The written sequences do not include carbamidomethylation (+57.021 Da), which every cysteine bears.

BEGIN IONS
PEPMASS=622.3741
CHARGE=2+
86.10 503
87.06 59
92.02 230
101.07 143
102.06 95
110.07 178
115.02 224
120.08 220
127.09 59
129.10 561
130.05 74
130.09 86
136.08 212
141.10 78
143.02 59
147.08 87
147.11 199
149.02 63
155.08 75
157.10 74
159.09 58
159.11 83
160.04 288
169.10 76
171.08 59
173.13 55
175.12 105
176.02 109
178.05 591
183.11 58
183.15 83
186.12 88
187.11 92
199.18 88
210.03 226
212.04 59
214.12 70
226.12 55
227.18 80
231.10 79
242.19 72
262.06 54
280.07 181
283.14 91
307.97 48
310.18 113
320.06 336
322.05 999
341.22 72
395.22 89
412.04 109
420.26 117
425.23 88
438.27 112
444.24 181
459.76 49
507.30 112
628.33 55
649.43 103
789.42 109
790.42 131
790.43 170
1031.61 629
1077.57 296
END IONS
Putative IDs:
1) PGQSPKLLIYK (50%)
2) something unlisted (50%)
Ion assignments:
  129.10 y1-H2O
  86.10 imm(L/I)
  136.08 imm(Y)
  147.11 y1
  101.07 imm(Q)
  310.18 y2
  649.43 y5
  283.14 b3
  130.09 y1-NH3
  155.08 b2
  127.09 a2

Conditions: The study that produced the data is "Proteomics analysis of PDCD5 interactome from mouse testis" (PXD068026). The sample is from Mus musculus. Recorded for this sample: material: testis; genotype: wild type; extract: PDCD5 immunoprecipitate. Digestion: trypsin. The spectra were recorded on Q Exactive Plus. Where isotope peaks gave a fragment's charge, it was converted to its singly charged m/z.